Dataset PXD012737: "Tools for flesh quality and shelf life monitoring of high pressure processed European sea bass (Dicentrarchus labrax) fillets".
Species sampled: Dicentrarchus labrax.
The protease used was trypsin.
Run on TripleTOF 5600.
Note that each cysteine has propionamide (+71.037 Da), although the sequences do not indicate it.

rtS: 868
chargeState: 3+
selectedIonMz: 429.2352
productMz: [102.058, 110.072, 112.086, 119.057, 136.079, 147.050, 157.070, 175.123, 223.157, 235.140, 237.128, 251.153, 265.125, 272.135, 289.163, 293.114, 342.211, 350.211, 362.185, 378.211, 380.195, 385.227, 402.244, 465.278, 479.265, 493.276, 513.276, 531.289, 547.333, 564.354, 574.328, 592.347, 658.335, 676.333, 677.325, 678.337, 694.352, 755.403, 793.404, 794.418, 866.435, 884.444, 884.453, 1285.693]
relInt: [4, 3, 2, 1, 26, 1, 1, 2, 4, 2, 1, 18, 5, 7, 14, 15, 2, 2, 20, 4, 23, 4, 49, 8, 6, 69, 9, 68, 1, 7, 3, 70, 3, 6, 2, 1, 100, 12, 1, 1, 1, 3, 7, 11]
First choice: HLEIVYEINR
Estimated probability: 99%
Formula: C58H92N16O17 | Monoisotopic mass: 1284.6826 Da | Mass error: +0.9 ppm | Bond coverage: 7 of 9 | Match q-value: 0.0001
Ion assignments: 110.072 = H immonium, 112.086 = R-NH3 immonium, 136.079 = Y immonium, 223.157 = a2, 251.153 = b2, 272.135 = y2-NH3, 289.163 = y2, 293.114 = YE internal, 362.185 = b3-H2O, 378.211 = b6++, 380.195 = b3, 385.227 = y3-NH3, 402.244 = y3, 493.276 = b4, 513.276 = y4-H2O, 531.289 = y4, 564.354 = a5, 574.328 = b5-H2O, 592.347 = b5, 676.333 = y5-H2O, 677.325 = y5-NH3, 694.352 = y5, 755.403 = b6, 866.435 = b7-H2O, 884.453 = b7, 1285.693 = precursor